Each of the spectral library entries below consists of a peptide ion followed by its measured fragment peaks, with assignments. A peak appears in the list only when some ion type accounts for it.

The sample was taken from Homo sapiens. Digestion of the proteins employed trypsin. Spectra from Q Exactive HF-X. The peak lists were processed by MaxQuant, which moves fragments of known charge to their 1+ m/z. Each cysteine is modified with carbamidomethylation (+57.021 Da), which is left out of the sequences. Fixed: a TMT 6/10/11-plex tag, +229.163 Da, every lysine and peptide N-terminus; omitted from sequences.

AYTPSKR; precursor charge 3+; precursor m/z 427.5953
112.087 9 imm(R-NH3)
136.076 15 imm(Y)
158.092 10 y1-NH3+
175.119 62 y1+
230.170 65 cleaved tag
301.207 15 b1+
350.221 7 y4-NH3++
464.270 22 b2+
515.349 7 y2-NH3+
532.377 5 y2+
565.318 15 b3+
699.433 11 y4-NH3+
716.461 9 y4+
980.572 8 y6+
1280.772 100 parent+
Confidence: strong, 95%

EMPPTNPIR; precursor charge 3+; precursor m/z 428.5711
102.055 2 imm(E)
104.053 21 imm(M)
112.087 1 imm(R-NH3)
158.092 4 y1-NH3+
175.119 28 y1+
183.149 11 int(PI-CO)
193.132 4 y3++
211.144 5 int(PI)
216.098 2 int(TN)
230.170 22 cleaved tag
271.177 3 y2-NH3+
288.203 8 y2+
331.218 14 a1+
359.213 84 b1+
368.229 15 y3-NH3+
385.256 36 y3+
462.259 19 a2+
482.273 6 y4-NH3+
490.254 100 b2+
499.299 16 y4+
587.307 4 b3+
600.346 14 y5+
679.390 18 y6-H2O+
697.399 14 y6+
776.442 2 y7-H2O+
Confidence: very strong, 99%

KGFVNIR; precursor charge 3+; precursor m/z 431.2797
112.087 8 imm(R-NH3)
120.081 9 imm(F)
158.092 10 y1-NH3+
175.119 54 y1+
230.170 75 cleaved tag
271.177 4 y2-NH3+
385.220 5 y3-NH3+
559.433 9 a1+
644.450 6 b2+
705.405 12 y6+
763.523 21 a3+
791.518 39 b3+
890.586 24 b4+
976.634 15 a5+
1004.630 69 b5+
1291.826 100 parent+
Confidence: very strong, 99%